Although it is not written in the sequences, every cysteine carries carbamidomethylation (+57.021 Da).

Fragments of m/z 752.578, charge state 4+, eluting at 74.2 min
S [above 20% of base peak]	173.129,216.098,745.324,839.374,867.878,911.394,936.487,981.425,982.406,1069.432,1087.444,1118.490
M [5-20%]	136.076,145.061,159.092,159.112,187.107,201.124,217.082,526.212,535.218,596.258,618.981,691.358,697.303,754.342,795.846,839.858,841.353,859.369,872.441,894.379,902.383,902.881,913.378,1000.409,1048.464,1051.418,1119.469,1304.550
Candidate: GSAGHWTSESSVSGSTGQWHSESGSFRPD 99%
Modified residues: none | From protein: Fibrinogen alpha chain (FGA, P02671) | Location: 368-396 | Observed mass: 3006.283 Da | Order taken from the database: G1-S2, G4-W6, S8-E9, G17-Q18, S21-D29
Peak identities:
mz,ion
981.425,y9
1118.490,y10
1304.550,y11
745.324,y13^2+
795.846,y14^2+
839.374,y15^2+
867.878,y16^2+
911.394,y17^2+
145.061,b2
216.098,b3
596.258,b6
697.303,b7
913.378,b9
1000.409,b10
1087.444,b11
859.369,y16-NH3^2+
902.383,y17-H2O^2+
902.881,y17-NH3^2+
982.406,b10-H2O
1069.432,b11-H2O
535.218,b11-H2O^2+
159.112,int(SV-CO)
187.107,int(SV)
217.082,int(SE)
159.092,imm. W

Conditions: This one is from Homo sapiens. The sample: material: formalin-fixed paraffin-embedded tumor tissue; clinical group: diffuse large B-cell lymphoma; mixed: patient tumor and super-SILAC cell line standard; extract: tryptic peptides, strong anion exchange fractionation. The fragments were produced by HCD.